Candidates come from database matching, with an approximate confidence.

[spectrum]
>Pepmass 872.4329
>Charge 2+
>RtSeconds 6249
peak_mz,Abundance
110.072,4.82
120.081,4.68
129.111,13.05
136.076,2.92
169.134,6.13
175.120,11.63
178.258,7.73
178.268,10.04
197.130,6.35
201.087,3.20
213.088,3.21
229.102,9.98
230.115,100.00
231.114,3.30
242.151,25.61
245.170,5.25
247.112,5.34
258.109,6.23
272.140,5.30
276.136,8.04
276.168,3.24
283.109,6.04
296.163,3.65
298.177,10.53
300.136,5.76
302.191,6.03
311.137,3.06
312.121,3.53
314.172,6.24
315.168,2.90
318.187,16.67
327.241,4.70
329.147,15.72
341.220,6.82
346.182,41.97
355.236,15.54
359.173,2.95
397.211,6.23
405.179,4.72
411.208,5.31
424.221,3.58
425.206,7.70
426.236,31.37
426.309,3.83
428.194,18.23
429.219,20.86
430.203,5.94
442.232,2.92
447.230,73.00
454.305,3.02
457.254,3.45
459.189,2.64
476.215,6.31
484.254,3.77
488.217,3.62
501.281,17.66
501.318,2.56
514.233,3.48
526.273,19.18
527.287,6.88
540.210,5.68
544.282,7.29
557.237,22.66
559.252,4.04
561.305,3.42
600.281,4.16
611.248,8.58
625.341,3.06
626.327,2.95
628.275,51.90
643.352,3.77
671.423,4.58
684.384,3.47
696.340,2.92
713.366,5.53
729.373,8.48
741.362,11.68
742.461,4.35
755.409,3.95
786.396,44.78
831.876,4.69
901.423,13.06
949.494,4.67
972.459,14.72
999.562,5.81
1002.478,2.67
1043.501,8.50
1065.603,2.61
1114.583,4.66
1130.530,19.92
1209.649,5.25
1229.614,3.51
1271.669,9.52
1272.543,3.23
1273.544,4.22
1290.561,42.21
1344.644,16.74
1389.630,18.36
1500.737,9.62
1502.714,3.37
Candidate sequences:
* GAILVC(cam)SAADGPMPQTR [0.99]
Formula: C72H122N22O24S2; Monoisotopic mass: 1742.8444 Da; Backbone bonds with an ion: 12 of 16; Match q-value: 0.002; Neutral mass: 1742.851 Da; Order taken from the database: G1-I3, P12-M13, P14-Q15
Peak identities:
y1: 175.12
y2: 276.17
y4: 501.28
y6: 729.37
y7: 786.40
y8: 901.42
y9: 972.46
y10: 1043.50
y11: 1130.53
y12: 1290.56
y13: 1389.63
y14: 1502.71
b3: 242.15
b4: 355.24
b5: 454.31
y4-NH3: 484.25
y12-H2O: 1272.54
y12-NH3: 1273.54
a4: 327.24
a5: 426.31
int. SAA: 230.12
int. AAD: 258.11

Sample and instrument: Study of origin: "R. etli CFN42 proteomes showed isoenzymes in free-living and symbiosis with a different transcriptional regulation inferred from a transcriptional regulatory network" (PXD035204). The sample derives from Rhizobium etli CFN 42. Experimental condition: strain: CFN42; material: bacteroids from root nodules; setting: symbiosis with Phaseolus vulgaris; time: 18 days post-inoculation. Digested with trypsin. Run on LTQ, fragmented with HCD.